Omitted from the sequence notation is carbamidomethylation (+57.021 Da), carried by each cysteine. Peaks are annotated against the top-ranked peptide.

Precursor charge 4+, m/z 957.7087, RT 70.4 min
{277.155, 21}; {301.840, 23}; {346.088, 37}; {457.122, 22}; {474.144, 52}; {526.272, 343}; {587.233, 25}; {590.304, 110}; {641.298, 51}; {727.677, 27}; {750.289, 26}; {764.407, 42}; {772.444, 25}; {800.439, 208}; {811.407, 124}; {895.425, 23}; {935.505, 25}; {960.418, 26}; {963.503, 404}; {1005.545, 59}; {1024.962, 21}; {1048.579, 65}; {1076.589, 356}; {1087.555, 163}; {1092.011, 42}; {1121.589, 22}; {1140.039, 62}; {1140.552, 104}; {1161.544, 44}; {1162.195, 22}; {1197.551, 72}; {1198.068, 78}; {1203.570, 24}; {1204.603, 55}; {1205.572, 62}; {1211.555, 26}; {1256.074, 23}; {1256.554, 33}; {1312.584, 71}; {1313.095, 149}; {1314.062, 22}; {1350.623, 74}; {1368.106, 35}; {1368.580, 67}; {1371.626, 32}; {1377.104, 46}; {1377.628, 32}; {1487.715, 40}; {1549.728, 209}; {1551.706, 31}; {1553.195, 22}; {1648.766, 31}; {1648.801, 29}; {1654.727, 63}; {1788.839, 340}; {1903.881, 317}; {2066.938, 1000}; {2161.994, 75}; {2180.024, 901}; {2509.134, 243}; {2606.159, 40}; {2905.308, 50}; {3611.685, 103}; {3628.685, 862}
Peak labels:
526.27 y4
641.30 y5 +D
811.41 y7 +GL
1087.56 y9 +YL
1487.72 y12 +RED
1788.84 y15 +TAE
1903.88 y16 +D
2066.94 y17 +Y
2180.02 y18 +L
1140.04 y19^2 +V
1197.55 y20^2 +D
2509.13 y21 +D
1312.58 y22^2 +D
3628.69 y30
590.30 b5
800.44 b7 +PI
963.50 b8 +Y
1076.59 b9 +L
1549.73 b13
1648.80 b14 +V
1024.96 y17-18^2
2161.99 y18-18
2606.16 y22-18
1368.11 y23-17^2
3611.69 y30-17
772.44 a7
935.51 a8
277.16 int(IY)
346.09 int(DDD)
474.14 int(QDDD)
1313.10 y22^2 13C
Sequence: AQFSRPIYLQDDDVLYDTAEREDYLGLDHVDR
Reliability: 99%
Mods: none
Formula: C168H251N45O58
Monoisotopic mass: 3826.8075 Da
Precursor error: -0.5 ppm
Intensity explained: 83%
Cleavages seen: 18 of 31
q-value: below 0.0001
Protein match: ubiquitinyl hydrolase 1 (SMACR_02643, A0A8S9A397)
Protein's organism: Sordaria macrospora
Stretches of unproven order: A1-Q2, F3-R5, P6-I7, T18-E20, R21-D23, Y24-L25, G26-L27, H29-R32

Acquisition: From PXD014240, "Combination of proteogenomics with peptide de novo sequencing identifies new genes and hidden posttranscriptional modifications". Organism of origin: Sordaria macrospora. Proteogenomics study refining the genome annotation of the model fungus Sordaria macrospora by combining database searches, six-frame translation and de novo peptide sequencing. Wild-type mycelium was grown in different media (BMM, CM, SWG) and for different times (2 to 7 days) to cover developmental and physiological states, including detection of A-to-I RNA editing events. Recorded for this sample: strain: R19027 (wild type); genotype: wild type; genome: PRJNA391581; material: mycelium; time: 7 days; medium: BMM liquid medium; method: trypsin digestion, pH 8. Digest: trypsin.